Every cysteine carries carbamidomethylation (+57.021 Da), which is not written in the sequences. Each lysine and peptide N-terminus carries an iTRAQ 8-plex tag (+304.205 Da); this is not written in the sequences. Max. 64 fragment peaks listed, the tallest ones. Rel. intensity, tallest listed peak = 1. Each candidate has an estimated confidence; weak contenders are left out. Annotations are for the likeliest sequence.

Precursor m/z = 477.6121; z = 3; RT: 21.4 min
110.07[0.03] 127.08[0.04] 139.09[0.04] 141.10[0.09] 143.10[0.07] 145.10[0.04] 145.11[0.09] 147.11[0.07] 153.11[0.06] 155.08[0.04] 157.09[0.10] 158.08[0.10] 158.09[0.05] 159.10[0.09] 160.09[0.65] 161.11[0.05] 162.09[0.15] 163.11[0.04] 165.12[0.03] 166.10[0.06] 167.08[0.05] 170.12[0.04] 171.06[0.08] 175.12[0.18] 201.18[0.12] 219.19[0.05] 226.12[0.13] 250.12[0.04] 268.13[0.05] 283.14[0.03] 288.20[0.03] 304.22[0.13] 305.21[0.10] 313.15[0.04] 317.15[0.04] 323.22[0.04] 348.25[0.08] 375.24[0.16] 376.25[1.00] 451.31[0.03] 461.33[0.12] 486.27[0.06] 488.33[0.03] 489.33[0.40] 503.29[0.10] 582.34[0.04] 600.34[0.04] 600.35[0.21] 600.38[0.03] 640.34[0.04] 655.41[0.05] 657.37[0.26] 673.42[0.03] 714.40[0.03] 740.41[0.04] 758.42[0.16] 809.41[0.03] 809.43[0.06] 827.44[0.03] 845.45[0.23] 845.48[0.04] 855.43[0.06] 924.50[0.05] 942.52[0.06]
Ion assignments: 175.12 is y1 +R; 288.20 is y2 +L; 375.24 is y3 +S; 503.29 is y4 +Q; 600.35 is y5 +P; 657.37 is y6 +G; 758.42 is y7 +T; 845.45 is y8 +S; 376.25 is b1 +A; 489.33 is b2 +L; 673.42 is b4 +PS; 158.09 is y1-NH3; 486.27 is y4-NH3; 582.34 is y5-H2O; 640.34 is y6-NH3; 740.41 is y7-H2O; 827.44 is y8-H2O; 924.50 is y9-H2O; 655.41 is b4-H2O; 348.25 is a1; 461.33 is a2; 226.12 is int(PQ); 283.14 is int(GPQ)
What it could be:
  ALPSTGPQSLR (confident, 99%)
Modifications: only the fixed ones
Calculated monoisotopic mass: 1429.8196 Da
Precursor error: -3.6 ppm
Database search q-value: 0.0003

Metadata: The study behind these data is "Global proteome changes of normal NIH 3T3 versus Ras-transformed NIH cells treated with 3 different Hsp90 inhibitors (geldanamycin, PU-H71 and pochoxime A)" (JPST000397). Sample from Mus musculus. Conditions of this sample: material: cultured fibroblast cells; time: 24 h treatment; medium: DMEM with 10% fetal bovine serum; mixed in run: normal NIH-3T3 and Ras-transformed NIH-3T3 cells treated with vehicle (DMSO), geldanamycin, PU-H71 or pochoxime A. The protease here was trypsin. Recorded on TripleTOF 5600.